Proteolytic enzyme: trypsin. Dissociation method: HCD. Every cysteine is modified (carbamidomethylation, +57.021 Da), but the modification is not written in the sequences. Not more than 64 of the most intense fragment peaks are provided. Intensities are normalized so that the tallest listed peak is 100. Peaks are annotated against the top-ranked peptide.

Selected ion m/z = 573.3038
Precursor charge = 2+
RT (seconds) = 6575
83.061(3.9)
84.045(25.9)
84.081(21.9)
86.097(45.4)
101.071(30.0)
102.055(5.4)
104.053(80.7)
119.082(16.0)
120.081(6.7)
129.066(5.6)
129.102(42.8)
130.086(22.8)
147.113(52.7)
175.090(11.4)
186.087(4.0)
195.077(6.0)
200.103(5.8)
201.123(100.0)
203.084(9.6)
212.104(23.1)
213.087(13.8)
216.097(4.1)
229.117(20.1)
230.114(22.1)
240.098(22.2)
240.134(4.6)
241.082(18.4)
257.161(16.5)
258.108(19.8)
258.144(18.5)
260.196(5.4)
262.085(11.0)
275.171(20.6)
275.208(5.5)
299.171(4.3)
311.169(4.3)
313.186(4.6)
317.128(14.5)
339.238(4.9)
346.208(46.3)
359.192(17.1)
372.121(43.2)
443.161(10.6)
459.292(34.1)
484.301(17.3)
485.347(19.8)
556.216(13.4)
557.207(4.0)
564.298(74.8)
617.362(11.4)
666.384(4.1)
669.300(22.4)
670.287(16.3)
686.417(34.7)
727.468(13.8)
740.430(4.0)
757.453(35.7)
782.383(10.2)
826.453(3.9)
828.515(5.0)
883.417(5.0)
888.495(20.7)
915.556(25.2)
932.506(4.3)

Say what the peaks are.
{"84.045": "E-H2O immonium", "84.081": "K-NH3 immonium", "86.097": "L/I immonium", "101.071": "a1+", "102.055": "E immonium", "104.053": "M immonium", "129.102": "y1-H2O+", "130.086": "y1-NH3+", "147.113": "y1+", "175.090": "int(MA-CO)", "186.087": "int(AN)", "200.103": "int(AQ)", "203.084": "int(MA)", "230.114": "a2+", "240.098": "b2-H2O+", "241.082": "b2-NH3+", "257.161": "y2-H2O+", "258.108": "b2+", "258.144": "y2-NH3+", "275.171": "y2+", "299.171": "int(ANI)", "313.186": "int(LAQ)", "317.128": "int(MAN)", "346.208": "y3+", "372.121": "b3-NH3+", "443.161": "b4-NH3+", "459.292": "y4+", "556.216": "b5-H2O+", "564.298": "precursor-H2O++", "669.300": "b6-H2O+", "670.287": "b6-NH3+", "686.417": "y6+", "740.430": "y7-NH3+", "757.453": "y7+", "782.383": "b7-H2O+", "888.495": "y8+"}

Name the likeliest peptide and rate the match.
QEMANILAQK
Reliability: 99%

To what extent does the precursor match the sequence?
Error in ppm: +1.7 (calculated m/z 573.3028).

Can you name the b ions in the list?
b2.

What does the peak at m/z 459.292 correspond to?
The ion y4+ accounts for m/z 459.292: the last 4 residues (LAQK), charge 1+.

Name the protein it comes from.
Engulfment and cell motility protein 1 (ELMO1, Q92556), residues 260 to 269.